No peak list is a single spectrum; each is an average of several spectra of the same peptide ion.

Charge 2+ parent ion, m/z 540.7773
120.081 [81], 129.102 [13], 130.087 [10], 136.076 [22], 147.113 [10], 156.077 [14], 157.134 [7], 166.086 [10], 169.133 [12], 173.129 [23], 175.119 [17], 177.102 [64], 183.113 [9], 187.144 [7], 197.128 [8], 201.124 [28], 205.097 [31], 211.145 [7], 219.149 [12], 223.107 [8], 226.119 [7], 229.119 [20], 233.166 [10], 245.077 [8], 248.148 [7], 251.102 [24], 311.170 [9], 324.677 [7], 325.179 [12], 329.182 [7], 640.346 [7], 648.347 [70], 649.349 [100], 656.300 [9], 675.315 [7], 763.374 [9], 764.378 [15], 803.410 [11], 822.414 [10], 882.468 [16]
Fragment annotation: 120.081 = imm F, 136.076 = imm Y, 175.119 = y1, 177.102 = a2, 205.097 = b2, 311.170 = PVN internal, 324.677 = y5²⁺, 648.347 = y5, 763.374 = y6
Proposed peptide: GFLDPVNYR
How sure: 0.99
Runners-up: none found
Calculated mass: 1079.5400 Da
Explained intensity: 41%
Bond coverage: 4 of 8
Source protein: Outer membrane protein Slp (slp, P37194)
Residues: 100-108
Species: Escherichia coli
Order not fixed by the main ion series: G1-F2, P5-Y8

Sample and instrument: Sample source (organism): Escherichia coli. The peptide ions were fragmented by HCD.